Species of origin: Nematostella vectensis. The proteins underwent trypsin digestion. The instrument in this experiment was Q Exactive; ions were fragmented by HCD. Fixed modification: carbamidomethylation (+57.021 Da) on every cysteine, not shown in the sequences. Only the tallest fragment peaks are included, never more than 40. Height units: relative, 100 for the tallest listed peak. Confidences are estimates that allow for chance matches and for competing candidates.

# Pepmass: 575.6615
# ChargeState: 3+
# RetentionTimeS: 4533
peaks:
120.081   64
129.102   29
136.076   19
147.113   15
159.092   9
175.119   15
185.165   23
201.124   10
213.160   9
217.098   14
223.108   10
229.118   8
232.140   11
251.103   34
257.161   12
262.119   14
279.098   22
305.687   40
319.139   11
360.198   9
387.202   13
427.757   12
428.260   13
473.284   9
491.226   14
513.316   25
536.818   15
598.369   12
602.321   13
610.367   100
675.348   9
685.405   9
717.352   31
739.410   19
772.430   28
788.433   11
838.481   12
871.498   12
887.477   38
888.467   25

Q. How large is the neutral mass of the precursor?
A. Applying (m/z − 1.00728) × 3 yields 1723.963 Da.

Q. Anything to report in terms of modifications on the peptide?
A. None.

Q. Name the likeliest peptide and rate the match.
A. {"VINKFEGVVEPPQIR": 0.99}

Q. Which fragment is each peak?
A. 175.119: y1, 513.316: y4, 257.161: y4 2+, 610.367: y5, 305.687: y5 2+, 739.410: y6, 838.481: y7, 213.160: b2, 788.433: b7, 185.165: a2, 201.124: int. VE-CO, 229.118: int. VE, 120.081: imm. F

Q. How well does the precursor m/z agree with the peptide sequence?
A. The calculated m/z is 575.6613, so the error is +0.3 ppm.

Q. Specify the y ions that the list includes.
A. y1, y4, y5, y6 and y7.

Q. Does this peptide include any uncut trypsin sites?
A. Missed cleavages: 1; C-terminal to K4.